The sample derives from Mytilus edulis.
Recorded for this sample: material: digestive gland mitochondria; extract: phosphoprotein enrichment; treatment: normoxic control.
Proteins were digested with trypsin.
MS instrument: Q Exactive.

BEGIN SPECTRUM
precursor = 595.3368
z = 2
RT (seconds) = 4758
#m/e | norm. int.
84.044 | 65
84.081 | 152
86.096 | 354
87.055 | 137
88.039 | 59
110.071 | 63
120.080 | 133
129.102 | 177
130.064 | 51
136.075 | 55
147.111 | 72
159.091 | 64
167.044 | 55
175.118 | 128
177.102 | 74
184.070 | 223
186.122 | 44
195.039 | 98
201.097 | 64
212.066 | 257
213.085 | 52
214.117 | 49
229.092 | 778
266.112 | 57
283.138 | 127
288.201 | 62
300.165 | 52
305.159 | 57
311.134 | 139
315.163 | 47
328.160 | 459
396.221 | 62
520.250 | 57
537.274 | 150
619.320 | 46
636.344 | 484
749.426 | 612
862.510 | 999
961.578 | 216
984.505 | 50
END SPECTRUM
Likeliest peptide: NNVLIVNTFR
Confidence: near certain
Alternatives: nothing close
Modifications: none
Elemental formula: C53H88N16O15
Monoisotopic mass: 1188.6615 Da
Precursor error: -2.1 ppm
Intensity explained: 76%
Bond coverage: 6 of 9
Source protein: Uncharacterized protein (MEDL_53270, A0A8S3UF80)
Position in protein: 365-374
Organism: Mytilus edulis
Peaks accounted for: 86.096 [Imm-L/I], 87.055 [a1], 120.080 [Imm-F], 175.118 [y1], 186.122 [int. NV-CO], 201.097 [a2], 212.066 [b2-NH3], 214.117 [int. NV], 229.092 [b2], 300.165 [a3], 305.159 [y2-NH3], 311.134 [b3-NH3], 315.163 [int. VNT], 328.160 [b3], 520.250 [y4-NH3], 537.274 [y4], 619.320 [y5-NH3], 636.344 [y5], 749.426 [y6], 862.510 [y7], 961.578 [y8]